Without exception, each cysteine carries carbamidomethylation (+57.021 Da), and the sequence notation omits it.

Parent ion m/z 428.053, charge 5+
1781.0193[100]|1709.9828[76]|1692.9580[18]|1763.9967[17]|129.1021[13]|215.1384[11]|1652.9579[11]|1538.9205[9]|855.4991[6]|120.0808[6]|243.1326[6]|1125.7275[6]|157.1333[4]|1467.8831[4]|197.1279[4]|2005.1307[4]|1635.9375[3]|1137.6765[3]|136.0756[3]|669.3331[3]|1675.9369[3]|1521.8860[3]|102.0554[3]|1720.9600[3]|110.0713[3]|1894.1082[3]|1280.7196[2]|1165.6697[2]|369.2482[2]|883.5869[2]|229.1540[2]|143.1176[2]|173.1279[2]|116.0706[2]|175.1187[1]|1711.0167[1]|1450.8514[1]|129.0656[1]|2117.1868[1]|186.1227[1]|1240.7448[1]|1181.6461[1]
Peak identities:
  1781.0193 y16
  1709.9828 y15
  1692.9580 y15-NH3
  1763.9967 y16-NH3
  215.1384 a2
  1652.9579 y14
  1538.9205 y13
  855.4991 y15++
  243.1326 b2
  1125.7275 y9
  1467.8831 y12
  2005.1307 y18-H2O
  1635.9375 y14-NH3
  1521.8860 y13-NH3
  102.0554 immonium E
  1894.1082 y17
  883.5869 y7
  175.1187 y1
  1450.8514 y12-NH3
  129.0656 AG internal
  1240.7448 y10
Rank 1: LELAGNAARDNKKTRIIPR (0.99)
PTMs: none | Elemental formula: C91H162N32O27 | Calculated mass: 2135.2287 Da | Share of listed intensity explained: 82% | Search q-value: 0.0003 | Observed mass: 2135.229 Da | Stretches of unproven order: L1-E2, A8-R9, N11-K12, K13-P18

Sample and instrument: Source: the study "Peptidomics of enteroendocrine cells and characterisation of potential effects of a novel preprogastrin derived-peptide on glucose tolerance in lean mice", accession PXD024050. The analysed material came from Mus musculus. FACS-sorted cells or tissue homogenised in 6 M guanidine HCl, 80% acetonitrile precipitation, HLB µElution SPE, reduction and alkylation; nano-flow LC-MS/MS on Q Exactive Plus, data-dependent acquisition, PEAKS identification. No digest: the peptides were measured without adding a protease.